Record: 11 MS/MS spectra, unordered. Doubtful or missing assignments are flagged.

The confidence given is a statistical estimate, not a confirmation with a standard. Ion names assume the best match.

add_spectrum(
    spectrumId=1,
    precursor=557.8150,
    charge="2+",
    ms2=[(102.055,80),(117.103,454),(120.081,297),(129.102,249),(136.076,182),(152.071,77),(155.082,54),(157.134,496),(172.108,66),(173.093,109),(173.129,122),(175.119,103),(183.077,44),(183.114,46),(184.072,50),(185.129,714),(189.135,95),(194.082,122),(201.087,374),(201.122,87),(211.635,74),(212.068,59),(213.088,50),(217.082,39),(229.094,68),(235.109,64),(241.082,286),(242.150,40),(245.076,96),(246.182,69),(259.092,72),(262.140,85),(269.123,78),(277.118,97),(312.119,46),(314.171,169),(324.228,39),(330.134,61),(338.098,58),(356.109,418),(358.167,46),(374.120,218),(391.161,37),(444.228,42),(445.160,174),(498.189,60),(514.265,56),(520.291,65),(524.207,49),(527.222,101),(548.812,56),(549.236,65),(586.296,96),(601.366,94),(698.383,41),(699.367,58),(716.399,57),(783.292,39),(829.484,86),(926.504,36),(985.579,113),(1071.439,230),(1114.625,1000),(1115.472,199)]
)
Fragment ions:
* 189.135 = y1
* 601.366 = y5
* 716.399 = y6
* 829.484 = y7
* 985.579 = y8
* 514.265 = b4
* 698.383 = b6
* 926.504 = b8
* 172.108 = y1-NH3
* 699.367 = y6-NH3
* 269.123 = b2-NH3
* 102.055 = a1
* 548.812 = precursor-H2O++
* 1114.625 = precursor
Likeliest peptide: ERIDAIVER[Methyl] (35%); or something unlisted (65%)

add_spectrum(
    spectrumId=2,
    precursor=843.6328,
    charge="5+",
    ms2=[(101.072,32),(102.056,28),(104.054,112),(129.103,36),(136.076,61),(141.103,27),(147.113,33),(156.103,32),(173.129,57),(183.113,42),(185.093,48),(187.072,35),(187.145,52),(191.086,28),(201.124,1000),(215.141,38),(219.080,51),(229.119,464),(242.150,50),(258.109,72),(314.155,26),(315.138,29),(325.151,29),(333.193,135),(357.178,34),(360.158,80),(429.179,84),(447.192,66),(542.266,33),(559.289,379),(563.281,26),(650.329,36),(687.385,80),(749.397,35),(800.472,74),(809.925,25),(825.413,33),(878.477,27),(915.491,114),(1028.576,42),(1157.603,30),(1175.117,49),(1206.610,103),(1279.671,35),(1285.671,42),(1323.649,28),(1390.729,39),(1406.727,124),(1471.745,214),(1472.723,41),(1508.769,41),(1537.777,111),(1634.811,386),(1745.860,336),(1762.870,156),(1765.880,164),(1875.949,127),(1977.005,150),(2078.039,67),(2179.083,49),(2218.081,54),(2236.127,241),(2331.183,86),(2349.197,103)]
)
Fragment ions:
* 147.113 = y1
* 333.193 = y2
* 559.289 = y4
* 687.385 = y5
* 800.472 = y6
* 915.491 = y7
* 1028.576 = y8
* 1285.671 = y10
* 1471.745 = y12
* 1634.811 = y13
* 1762.870 = y14
* 1875.949 = y15
* 1977.005 = y16
* 2078.039 = y17
* 2179.083 = y18
* 2236.127 = y19
* 2349.197 = y20
* 1175.117 = y20++
* 229.119 = b2
* 360.158 = b3
* 447.192 = b4
* 1508.769 = b14
* 1765.880 = b16
* 129.103 = y1-H2O
* 1745.860 = y14-NH3
* 2218.081 = y19-H2O
* 2331.183 = y20-H2O
* 429.179 = b4-H2O
* 542.266 = b5-H2O
* 809.925 = b15-H2O++
* 201.124 = a2
* 187.072 = int(GE)
* 187.145 = int(LT-CO)
* 191.086 = int(MS-CO)
* 215.141 = int(LT)
* 219.080 = int(MS)
* 242.150 = int(IQ)
* 258.109 = int(QE)
* 357.178 = int(ENL)
* 101.072 = imm. Q
* 102.056 = imm. E
* 104.054 = imm. M
* 136.076 = imm. Y
Likeliest peptide: DIMSLTENLVAHIAQEVLGTTTIQYGEEQIDLKPEWK with an M+1 precursor (98%)
Mods: none | Molecular formula: C187H298N46O62S | Explained intensity: 85%

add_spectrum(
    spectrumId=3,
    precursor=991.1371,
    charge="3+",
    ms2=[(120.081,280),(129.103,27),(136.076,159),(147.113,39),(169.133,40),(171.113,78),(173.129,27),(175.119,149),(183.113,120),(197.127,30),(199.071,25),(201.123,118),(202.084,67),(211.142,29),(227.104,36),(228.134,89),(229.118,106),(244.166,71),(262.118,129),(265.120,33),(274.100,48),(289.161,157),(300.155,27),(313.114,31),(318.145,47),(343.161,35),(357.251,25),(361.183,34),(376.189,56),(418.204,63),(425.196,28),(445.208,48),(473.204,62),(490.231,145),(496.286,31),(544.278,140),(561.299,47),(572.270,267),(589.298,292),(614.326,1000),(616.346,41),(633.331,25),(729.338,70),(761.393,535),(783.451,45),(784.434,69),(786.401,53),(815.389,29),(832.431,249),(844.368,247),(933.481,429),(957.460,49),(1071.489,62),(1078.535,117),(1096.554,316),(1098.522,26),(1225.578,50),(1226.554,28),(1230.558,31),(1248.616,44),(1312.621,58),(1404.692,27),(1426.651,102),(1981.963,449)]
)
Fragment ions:
* 175.119 = y1
* 289.161 = y2
* 418.204 = y3
* 614.326 = y5
* 761.393 = y6
* 832.431 = y7
* 933.481 = y8
* 1096.554 = y9
* 1225.578 = y10
* 1312.621 = y11
* 1426.651 = y12
* 229.118 = b2
* 376.189 = b3
* 490.231 = b4
* 589.298 = b5
* 815.389 = b7
* 1078.535 = y9-H2O
* 473.204 = b4-NH3
* 572.270 = b5-NH3
* 201.123 = a2
* 561.299 = a5
* 169.133 = int(VP-CO)
* 197.127 = int(VP)
* 202.084 = int(SN)
* 227.104 = int(PE)
* 228.134 = int(NL)
* 262.118 = int(FN)
* 265.120 = int(YT)
* 343.161 = int(NLD)
* 120.081 = imm. F
* 136.076 = imm. Y
Likeliest peptide: N[Deamidated]LFNVPETSSNLDINSEYTAFPVENR (90%)
Mods: deamidation on N1 | Molecular formula: C130H195N33O47 | Explained intensity: 71%

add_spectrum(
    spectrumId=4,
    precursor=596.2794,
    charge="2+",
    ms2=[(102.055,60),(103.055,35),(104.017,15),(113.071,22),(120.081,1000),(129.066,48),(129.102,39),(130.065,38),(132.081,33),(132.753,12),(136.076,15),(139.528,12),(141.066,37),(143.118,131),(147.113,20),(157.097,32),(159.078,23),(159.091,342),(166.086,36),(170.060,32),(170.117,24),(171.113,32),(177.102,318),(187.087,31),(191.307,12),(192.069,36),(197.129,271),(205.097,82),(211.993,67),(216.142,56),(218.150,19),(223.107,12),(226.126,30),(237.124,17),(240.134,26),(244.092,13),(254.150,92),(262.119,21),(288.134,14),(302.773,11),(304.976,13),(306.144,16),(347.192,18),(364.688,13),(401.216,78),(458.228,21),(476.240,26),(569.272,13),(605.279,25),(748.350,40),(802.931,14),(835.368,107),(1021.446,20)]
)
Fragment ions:
* 147.113 = y1
* 218.150 = y2
* 347.192 = y3
* 476.240 = y4
* 605.279 = y5
* 835.368 = y7
* 1021.446 = y8
* 171.113 = b2
* 129.102 = y1-H2O
* 458.228 = y4-H2O
* 569.272 = b5-H2O
* 143.118 = a2
* 102.055 = imm. E
* 159.091 = imm. W
Likeliest peptide: GLWSE[Methyl]EEEAK (70%); or something unlisted (30%)

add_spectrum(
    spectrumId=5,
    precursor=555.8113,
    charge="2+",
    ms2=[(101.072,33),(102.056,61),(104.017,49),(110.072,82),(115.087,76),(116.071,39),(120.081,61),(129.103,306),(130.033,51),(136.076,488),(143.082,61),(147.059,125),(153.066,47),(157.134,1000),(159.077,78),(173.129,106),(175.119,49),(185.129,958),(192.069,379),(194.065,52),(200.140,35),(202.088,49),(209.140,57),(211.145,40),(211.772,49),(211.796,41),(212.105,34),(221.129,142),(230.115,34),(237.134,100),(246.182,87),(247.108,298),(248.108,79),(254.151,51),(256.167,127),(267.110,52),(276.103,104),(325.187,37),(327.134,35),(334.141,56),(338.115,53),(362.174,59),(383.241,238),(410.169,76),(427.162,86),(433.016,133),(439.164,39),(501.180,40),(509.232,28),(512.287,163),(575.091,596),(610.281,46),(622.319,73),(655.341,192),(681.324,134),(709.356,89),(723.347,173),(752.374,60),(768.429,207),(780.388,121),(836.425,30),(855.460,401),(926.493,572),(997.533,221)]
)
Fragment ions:
* 246.182 = y2
* 383.241 = y3
* 512.287 = y4
* 655.341 = y5
* 768.429 = y6
* 855.460 = y7
* 926.493 = y8
* 997.533 = y9
* 185.129 = b2
* 256.167 = b3
* 129.103 = y1-H2O
* 325.187 = b4-H2O
* 157.134 = a2
* 115.087 = int(AA-CO)
* 143.082 = int(AA)
* 159.077 = int(AS)
* 209.140 = int(HV-CO)
* 212.105 = int(AAS-H2O)
* 230.115 = int(AAS)
* 237.134 = int(HV)
* 267.110 = int(EH)
* 410.169 = int(E[Methyl]EH)
* 102.056 = imm. E
* 110.072 = imm. H
Likeliest peptide: LAASLE[Methyl]EHVK (85%); or something unlisted (15%)
Mods: methylation on E6 | Molecular formula: C49H83N13O16 | Explained intensity: 55%

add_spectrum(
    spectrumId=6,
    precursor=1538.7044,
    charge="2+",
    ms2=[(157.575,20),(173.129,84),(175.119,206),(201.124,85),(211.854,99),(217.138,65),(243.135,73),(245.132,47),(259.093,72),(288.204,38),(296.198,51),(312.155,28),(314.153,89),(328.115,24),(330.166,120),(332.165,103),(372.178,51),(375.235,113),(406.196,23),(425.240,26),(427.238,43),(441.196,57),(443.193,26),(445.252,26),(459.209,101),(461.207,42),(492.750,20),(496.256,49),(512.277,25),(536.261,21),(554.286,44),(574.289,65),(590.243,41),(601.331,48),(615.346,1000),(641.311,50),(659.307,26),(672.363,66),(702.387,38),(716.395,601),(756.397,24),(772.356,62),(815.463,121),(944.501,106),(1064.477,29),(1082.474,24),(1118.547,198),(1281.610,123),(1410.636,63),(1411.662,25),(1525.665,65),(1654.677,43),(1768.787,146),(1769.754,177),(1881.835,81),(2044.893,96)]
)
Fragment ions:
* 175.119 = y1
* 288.204 = y2
* 375.235 = y3
* 615.346 = y5
* 716.395 = y6
* 815.463 = y7
* 944.501 = y8
* 1118.547 = y9
* 1281.610 = y10
* 1410.636 = y11
* 1525.665 = y12
* 1768.787 = y14
* 1881.835 = y15
* 2044.893 = y16
* 245.132 = b2
* 332.165 = b3
* 445.252 = b4
* 574.289 = b5
* 314.153 = b3-H2O
* 427.238 = b4-H2O
* 772.356 = b7-H2O
* 217.138 = a2
* 173.129 = int(SL-CO)
* 201.124 = int(SL)
* 243.135 = int(LE)
* 259.093 = int(EE)
* 312.155 = int(SLE-H2O)
* 330.166 = int(SLE)
* 372.178 = int(LEE)
* 406.196 = int(LEY)
* 459.209 = int(SLEE)
* 461.207 = int(MSLE)
Likeliest peptide: IMSLEESLEYLNEDEYC[+71.0371]EVTPE[+14.0157]SIR (40%); or something unlisted (60%)

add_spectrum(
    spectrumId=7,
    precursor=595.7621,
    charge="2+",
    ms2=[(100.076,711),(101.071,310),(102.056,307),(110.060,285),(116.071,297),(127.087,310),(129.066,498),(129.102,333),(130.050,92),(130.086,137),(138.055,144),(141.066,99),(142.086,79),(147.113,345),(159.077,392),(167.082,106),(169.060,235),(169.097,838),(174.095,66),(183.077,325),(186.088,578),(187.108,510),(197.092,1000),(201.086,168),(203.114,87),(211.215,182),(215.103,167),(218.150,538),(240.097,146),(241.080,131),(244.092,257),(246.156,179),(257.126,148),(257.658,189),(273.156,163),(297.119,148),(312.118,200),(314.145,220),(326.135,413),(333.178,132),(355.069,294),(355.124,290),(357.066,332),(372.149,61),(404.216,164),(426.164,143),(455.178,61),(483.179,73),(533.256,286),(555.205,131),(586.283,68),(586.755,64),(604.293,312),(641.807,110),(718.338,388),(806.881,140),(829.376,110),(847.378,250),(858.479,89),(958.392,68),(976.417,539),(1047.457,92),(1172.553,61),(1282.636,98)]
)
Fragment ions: none made
Likeliest peptide: no confident match

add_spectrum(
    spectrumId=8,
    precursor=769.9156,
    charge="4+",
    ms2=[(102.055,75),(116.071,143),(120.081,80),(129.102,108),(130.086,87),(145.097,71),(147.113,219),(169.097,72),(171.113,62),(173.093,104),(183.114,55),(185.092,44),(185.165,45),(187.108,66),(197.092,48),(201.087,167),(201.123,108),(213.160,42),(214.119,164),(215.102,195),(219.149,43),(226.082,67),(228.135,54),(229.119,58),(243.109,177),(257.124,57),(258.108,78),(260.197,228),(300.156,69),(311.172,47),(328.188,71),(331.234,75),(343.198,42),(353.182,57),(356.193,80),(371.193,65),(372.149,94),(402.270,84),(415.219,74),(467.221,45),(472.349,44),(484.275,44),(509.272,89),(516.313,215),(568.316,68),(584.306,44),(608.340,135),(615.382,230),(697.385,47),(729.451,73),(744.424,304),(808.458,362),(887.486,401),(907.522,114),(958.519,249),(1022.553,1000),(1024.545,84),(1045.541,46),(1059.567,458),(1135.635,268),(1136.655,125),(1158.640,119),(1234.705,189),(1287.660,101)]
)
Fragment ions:
* 147.113 = y1
* 260.197 = y2
* 331.234 = y3
* 402.270 = y4
* 516.313 = y5
* 615.382 = y6
* 744.424 = y7
* 887.486 = y8
* 958.519 = y9
* 1059.567 = y10
* 1158.640 = y11
* 509.272 = b5
* 608.340 = b6
* 808.458 = b8
* 907.522 = b9
* 1022.553 = b10
* 1135.635 = b11
* 1234.705 = b12
* 129.102 = y1-H2O
* 130.086 = y1-NH3
* 145.097 = int(TA-CO)
* 169.097 = int(VS-H2O)
* 171.113 = int(VA)
* 173.093 = int(TA)
* 183.114 = int(SL-H2O)
* 185.165 = int(LV-CO)
* 187.108 = int(VS)
* 201.087 = int(AE)
* 201.123 = int(SL)
* 213.160 = int(LV)
* 214.119 = int(NV)
* 215.102 = int(VD)
* 228.135 = int(LN)
* 229.119 = int(DL)
* 243.109 = int(NQ)
* 257.124 = int(NAA)
* 258.108 = int(QE)
* 300.156 = int(VAE)
* 311.172 = int(PNV)
* 328.188 = int(LVD)
* 356.193 = int(LNQ)
* 372.149 = int(NQE)
* 415.219 = int(SLVD)
* 102.055 = imm. E
Likeliest peptide: VPTPNVSLVDLVAELNQEVTAE[Methyl]EVNAALK (85%); or something unlisted (15%)
Mods: methylation on E22 | Molecular formula: C135H226N34O47 | Explained intensity: 84%

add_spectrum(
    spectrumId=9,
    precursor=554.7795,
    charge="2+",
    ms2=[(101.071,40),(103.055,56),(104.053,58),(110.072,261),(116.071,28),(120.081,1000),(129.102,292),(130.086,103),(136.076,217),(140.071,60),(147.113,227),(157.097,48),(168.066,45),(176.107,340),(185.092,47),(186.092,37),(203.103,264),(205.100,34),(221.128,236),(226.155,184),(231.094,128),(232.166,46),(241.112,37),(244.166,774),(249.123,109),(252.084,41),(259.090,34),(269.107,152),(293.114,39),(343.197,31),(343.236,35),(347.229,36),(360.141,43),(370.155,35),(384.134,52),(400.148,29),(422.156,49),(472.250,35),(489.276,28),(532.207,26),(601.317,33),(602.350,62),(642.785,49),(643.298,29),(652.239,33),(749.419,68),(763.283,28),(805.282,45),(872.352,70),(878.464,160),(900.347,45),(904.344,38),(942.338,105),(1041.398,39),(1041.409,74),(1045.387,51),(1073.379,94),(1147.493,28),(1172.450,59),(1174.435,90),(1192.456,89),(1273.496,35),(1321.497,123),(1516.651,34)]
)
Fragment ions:
* 147.113 = y1
* 602.350 = y5
* 749.419 = y6
* 878.464 = y7
* 231.094 = b2
* 360.141 = b3
* 129.102 = y1-H2O
* 130.086 = y1-NH3
* 343.197 = y3-H2O
* 203.103 = a2
* 101.071 = imm. Q
* 120.081 = imm. F
Likeliest peptide: TEEFLQE[Methyl]AK (40%); or something unlisted (60%)

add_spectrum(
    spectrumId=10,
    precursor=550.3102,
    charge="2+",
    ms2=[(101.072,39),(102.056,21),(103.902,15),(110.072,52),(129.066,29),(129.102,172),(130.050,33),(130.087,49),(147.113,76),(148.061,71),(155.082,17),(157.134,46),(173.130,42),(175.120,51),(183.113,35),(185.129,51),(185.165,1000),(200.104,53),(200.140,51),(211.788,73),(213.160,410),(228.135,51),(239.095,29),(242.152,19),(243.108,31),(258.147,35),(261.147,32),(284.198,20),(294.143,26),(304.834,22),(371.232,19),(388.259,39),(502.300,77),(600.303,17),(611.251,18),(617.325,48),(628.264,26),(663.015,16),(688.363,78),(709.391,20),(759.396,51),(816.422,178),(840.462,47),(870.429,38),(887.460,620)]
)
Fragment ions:
* 147.113 = y1
* 388.259 = y3
* 502.300 = y4
* 617.325 = y5
* 688.363 = y6
* 759.396 = y7
* 816.422 = y8
* 887.460 = y9
* 213.160 = b2
* 284.198 = b3
* 129.102 = y1-H2O
* 130.087 = y1-NH3
* 371.232 = y3-NH3
* 600.303 = y5-NH3
* 870.429 = y9-NH3
* 185.165 = a2
* 129.066 = int(AG)
* 157.134 = int(IA-CO)
* 185.129 = int(IA)
* 200.104 = int(AGA)
* 242.152 = int(QL)
* 243.108 = int(NQ)
* 101.072 = imm. Q
Likeliest peptide: VIAGAAN[Deamidated]NQLK (90%); or VIAGAANN[Deamidated]QLK (5%)
The site of the modification is ambiguous.
Mods: deamidation on N7 | Molecular formula: C47H82N14O16 | Explained intensity: 80%

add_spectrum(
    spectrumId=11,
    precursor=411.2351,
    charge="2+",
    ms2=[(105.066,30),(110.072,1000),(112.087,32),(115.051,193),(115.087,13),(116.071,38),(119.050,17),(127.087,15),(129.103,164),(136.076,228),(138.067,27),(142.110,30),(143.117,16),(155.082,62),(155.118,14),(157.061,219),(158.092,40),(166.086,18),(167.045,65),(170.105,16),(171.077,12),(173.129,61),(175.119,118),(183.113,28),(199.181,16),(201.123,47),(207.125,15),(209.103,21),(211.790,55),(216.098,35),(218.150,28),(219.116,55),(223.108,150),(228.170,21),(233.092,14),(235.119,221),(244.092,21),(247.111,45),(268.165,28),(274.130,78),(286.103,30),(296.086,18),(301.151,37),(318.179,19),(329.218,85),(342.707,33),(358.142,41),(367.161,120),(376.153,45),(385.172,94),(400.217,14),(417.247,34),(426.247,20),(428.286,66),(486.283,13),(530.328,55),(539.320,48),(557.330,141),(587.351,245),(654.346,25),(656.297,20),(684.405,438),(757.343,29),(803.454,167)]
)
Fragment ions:
* 175.119 = y1
* 318.179 = y2
* 417.247 = y3
* 530.328 = y4
* 587.351 = y5
* 684.405 = y6
* 342.707 = y6++
* 235.119 = b2
* 158.092 = y1-NH3
* 301.151 = y2-NH3
* 400.217 = y3-NH3
* 274.130 = b3-H2O
* 486.283 = b5-H2O
* 207.125 = a2
* 127.087 = int(PG-CO)
* 155.082 = int(PG)
* 268.165 = int(PGI)
* 110.072 = imm. H
* 112.087 = imm. R-NH3
Likeliest peptide: HPGIVE[Methyl]R (90%)
Mods: methylation on E6 | Molecular formula: C36H60N12O10 | Explained intensity: 49%

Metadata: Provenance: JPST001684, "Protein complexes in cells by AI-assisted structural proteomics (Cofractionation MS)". organism=Bacillus subtilis subsp. subtilis str. 168. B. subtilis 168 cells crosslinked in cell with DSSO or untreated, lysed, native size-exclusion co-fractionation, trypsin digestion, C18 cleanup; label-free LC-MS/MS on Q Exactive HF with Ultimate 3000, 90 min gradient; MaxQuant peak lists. The peptides come from proteins digested with trypsin.